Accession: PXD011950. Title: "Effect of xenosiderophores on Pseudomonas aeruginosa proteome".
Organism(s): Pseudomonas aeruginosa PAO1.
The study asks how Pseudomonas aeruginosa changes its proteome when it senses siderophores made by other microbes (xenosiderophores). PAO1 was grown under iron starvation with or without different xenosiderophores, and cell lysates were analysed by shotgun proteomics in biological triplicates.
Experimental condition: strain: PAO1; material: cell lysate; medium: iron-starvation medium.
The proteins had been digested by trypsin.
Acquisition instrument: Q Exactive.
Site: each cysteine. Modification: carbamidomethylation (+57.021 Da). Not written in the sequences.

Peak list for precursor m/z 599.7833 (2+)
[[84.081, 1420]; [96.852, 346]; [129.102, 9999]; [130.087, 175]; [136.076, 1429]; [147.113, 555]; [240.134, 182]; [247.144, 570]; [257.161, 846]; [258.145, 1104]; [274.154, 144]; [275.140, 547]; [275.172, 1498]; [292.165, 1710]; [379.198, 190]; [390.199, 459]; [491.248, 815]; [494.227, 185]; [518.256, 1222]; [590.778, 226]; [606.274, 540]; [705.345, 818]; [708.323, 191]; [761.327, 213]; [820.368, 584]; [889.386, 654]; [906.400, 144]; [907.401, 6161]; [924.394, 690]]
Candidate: YKSDVDTDQK
Confidence: 0.99
Theoretical neutral mass: 1197.5513 Da; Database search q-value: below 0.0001; Taxon: Pseudomonas aeruginosa; Precursor neutral mass: 1197.552 Da; Residues whose order the peaks leave open: none
Matched peaks: y1 at 147.113, y2 at 275.172, y3 at 390.199, y4 at 491.248, y5 at 606.274, y6 at 705.345, y7 at 820.368, y8 at 907.401, y9++ at 518.256, b2 at 292.165, b3 at 379.198, b4 at 494.227, b6 at 708.323, b8 at 924.394, y1-H2O at 129.102, y1-NH3 at 130.087, y2-H2O at 257.161, y2-NH3 at 258.145, y8-H2O at 889.386, b2-H2O at 274.154, b2-NH3 at 275.140, precursor-H2O++ at 590.778, imm K-NH3 at 84.081, imm Y at 136.076